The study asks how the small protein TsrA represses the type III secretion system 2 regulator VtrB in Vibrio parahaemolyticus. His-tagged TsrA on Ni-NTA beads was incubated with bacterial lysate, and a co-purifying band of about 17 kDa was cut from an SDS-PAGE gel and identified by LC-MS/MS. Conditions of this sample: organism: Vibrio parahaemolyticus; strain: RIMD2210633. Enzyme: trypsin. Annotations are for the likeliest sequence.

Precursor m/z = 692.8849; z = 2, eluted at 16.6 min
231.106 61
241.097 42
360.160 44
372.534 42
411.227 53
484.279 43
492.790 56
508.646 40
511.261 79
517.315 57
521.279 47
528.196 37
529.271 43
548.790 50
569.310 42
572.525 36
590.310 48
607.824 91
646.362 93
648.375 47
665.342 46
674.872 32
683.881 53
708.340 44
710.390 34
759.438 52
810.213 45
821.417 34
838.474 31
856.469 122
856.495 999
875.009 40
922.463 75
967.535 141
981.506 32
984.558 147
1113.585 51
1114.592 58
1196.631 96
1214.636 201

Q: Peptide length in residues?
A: Its length is 12 residues.

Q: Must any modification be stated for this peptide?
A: Modifications to report: none.

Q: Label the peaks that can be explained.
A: PIEA internal 411.227, b(5)-H2O 511.261, y(4) 517.315, b(5) 529.271, y(9)-NH3^2 548.790, y(10)^2 607.824, y(5) 646.362, precursor-H2O^2 683.881, PIEAWL internal 710.390, y(6) 759.438, y(7)-H2O 838.474, y(7) 856.495, b(9)-NH3 922.463, y(8)-NH3 967.535, y(8) 984.558, y(9) 1113.585, y(9) 13C 1114.592, y(10)-H2O 1196.631, y(10) 1214.636

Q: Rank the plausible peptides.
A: VATEQPIEAWLK
Est. probability: 99%